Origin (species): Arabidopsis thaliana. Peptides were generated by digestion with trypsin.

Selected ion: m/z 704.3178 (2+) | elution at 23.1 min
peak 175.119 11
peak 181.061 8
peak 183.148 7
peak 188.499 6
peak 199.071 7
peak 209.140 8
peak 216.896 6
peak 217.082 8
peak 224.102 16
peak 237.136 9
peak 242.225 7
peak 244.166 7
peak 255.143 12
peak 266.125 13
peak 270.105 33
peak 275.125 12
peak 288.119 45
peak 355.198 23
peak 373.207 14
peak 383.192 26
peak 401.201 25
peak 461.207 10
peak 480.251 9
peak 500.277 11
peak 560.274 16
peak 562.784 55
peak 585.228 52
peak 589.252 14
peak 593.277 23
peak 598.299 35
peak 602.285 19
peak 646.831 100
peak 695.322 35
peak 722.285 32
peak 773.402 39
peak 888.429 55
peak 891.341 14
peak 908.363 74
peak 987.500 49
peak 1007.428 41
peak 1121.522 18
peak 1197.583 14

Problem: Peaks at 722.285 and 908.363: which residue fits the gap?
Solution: The gap is 186.078, which matches tryptophan (W), residue mass 186.079.

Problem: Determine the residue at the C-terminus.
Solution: The residue is aspartate (D).

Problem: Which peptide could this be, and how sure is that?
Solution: ESALVWHHQDAD [confident]

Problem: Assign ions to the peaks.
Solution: 908.363 y7, 585.228 y5, 288.119 b3, 1007.428 y8, 695.322 p-18^2+, 270.105 b3-18, 722.285 y6, 383.192 b4-18, 401.201 b4, 593.277 b10-18^2+, 602.285 b10^2+, 560.274 int(VWHH), 373.207 a4, 891.341 y7-17, 266.125 int(HQ), 275.125 int(HH), 500.277 b5, 461.207 int(WHH), 217.082 b2, 199.071 b2-18

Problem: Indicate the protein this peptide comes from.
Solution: Probable alpha,alpha-trehalose-phosphate synthase [UDP-forming] 10 (TPS10, O80738), residues 705 to 716; it is shared, with other genes numbering 9.